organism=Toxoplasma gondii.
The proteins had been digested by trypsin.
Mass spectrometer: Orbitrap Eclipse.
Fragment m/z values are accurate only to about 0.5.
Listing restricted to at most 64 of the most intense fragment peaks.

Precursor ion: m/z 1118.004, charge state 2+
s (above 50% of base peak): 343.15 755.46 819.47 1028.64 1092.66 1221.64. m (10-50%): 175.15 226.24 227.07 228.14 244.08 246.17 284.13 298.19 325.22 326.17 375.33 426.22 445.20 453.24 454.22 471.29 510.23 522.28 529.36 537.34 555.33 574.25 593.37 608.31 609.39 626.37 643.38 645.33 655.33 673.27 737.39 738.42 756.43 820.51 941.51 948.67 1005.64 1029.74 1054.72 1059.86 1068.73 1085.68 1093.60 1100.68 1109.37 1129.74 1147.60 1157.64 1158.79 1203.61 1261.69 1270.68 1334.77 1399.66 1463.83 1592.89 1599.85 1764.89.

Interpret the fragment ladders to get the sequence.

The precursor at m/z 1118.004 with charge 2+ has a neutral mass of 2233.993 Da.

y ions in order from the C-terminus, measured from water plus a proton (19.018):
y2 246.17: +227.15 = perhaps A + R, or K/Q + V, or L/I + N (order unknown)
y3 375.33: +129.16 = E
y4 522.28: +146.95 = a gap consistent with F, or M(+15.99)
y5 593.37: +71.09 = A
y7 819.47: +226.10 = perhaps E + P, or L/I + L/I (order unknown)
y8 948.67: +129.20 = E
y9 1005.64: +56.97 = G
y10 1092.66: +87.02 = S
y11 1221.64: +128.98 = E
y12 1334.77: +113.13 = L/I
y13 1463.83: +129.06 = E
y14 1592.89: +129.06 = E
y16 1764.89: +172.00 = perhaps A + T, or D + G (order unknown)
From the final y ion to the full peptide (MH+): 470.11 = an open gap

b ions: N-terminus first, starting mass one proton (1.007):
b2 244.08: +243.07 = perhaps D + K/Q, or E + N, or G + W, or R + S (order unknown)
b3 343.15: +99.07 = V
b4 471.29: +128.14 = K/Q
b6 643.38: +172.09 = perhaps A + T, or D + G (order unknown)

These singly charged ions give only part of the sequence: <243.07>V(K/Q)<172.09>EELESGE<226.10>A<146.95>E<227.15>. L is written for L/I.

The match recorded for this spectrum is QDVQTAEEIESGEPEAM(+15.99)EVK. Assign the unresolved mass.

The gap of 243.07 is QD, calculated 243.086.
The gap of 172.09 is TA, calculated 172.085.
The gap of 226.10 is PE, calculated 226.095.
The gap of 146.95 is M(+15.99), calculated 147.035.
The gap of 227.15 is VK, calculated 227.163.
Peptide mass: 2233.990 Da (calculated).

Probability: 0.99
What each peak is: b2-H2O = 226.24; b2-NH3 = 227.07; b2 = 244.08; y2 = 246.17; b3-H2O = 325.22; b3-NH3 = 326.17; b3 = 343.15; y3 = 375.33; b4-H2O = 453.24; b4-NH3 = 454.22; b4 = 471.29; y4 = 522.28; b5-NH3 = 555.33; y5 = 593.37; b6-NH3 = 626.37; b6 = 643.38; b7-NH3 = 755.46; b7-NH3 iso1 = 756.43; y7 = 819.47; y7 iso1 = 820.51; y8 = 948.67; y9 = 1005.64; y10 = 1092.66; y10 iso1 = 1093.60; precursor-H2O^2 = 1109.37; y11-H2O = 1203.61; y11 = 1221.64; b12-NH3 = 1270.68; y12 = 1334.77; b13-NH3 = 1399.66; y13 = 1463.83; y14 = 1592.89; y16 = 1764.89